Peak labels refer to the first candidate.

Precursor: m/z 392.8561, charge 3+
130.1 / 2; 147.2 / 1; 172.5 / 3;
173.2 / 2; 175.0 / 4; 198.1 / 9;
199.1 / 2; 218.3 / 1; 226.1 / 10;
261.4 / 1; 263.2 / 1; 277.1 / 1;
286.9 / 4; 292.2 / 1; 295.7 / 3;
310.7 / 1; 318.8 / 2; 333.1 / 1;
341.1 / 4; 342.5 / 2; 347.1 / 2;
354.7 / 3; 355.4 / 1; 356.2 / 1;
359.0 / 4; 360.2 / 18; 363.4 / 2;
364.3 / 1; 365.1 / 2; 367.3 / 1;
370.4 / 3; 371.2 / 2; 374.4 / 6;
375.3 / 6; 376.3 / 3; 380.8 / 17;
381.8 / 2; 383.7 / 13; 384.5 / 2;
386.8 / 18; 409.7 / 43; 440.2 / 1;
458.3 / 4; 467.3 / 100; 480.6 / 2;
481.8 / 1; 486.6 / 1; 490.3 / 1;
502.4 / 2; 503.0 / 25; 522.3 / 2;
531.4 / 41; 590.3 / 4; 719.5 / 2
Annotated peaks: 590.3 -> y4+; 295.7 -> y4++; 719.5 -> y5+ +E; 360.2 -> y5++; 409.7 -> y6++ +V; 467.3 -> y7++ +D; 503.0 -> y8++ +A; 531.4 -> y9++ +G; 354.7 -> y9+++; 173.2 -> b2+ +N(+0.98)G; 458.3 -> b5+ +ADV; 130.1 -> y1-NH3+; 226.1 -> b3-H2O+; 341.1 -> b4-H2O+; 386.8 -> p-H2O+++
Best candidate: N(+0.98)GADVEEWKK 98%
Modified residues: deamidation on N1
Monoisotopic mass: 1175.5459 Da
Share of listed intensity explained: 71%
Bonds covered: 6 of 9
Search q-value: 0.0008
Organism: Butyrivibrio fibrisolvens
Neutral mass: 1175.546 Da

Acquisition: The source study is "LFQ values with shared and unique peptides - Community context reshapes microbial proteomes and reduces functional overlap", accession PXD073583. Synthetic consortia of gut-derived bacteria were grown as single cultures, pairwise cultures and four-member communities in YCFA medium with wheat straw fiber or fructose as the carbon source. Proteomes of cell pellets and supernatants were profiled to test how community partners, versus carbon source, shape each species' protein abundance and functional overlap. Sample conditions: medium: YCFA medium. Peptides were generated by digestion with trypsin. Fragmentation = CID. MS2 resolution: low (0.5 m/z tolerance).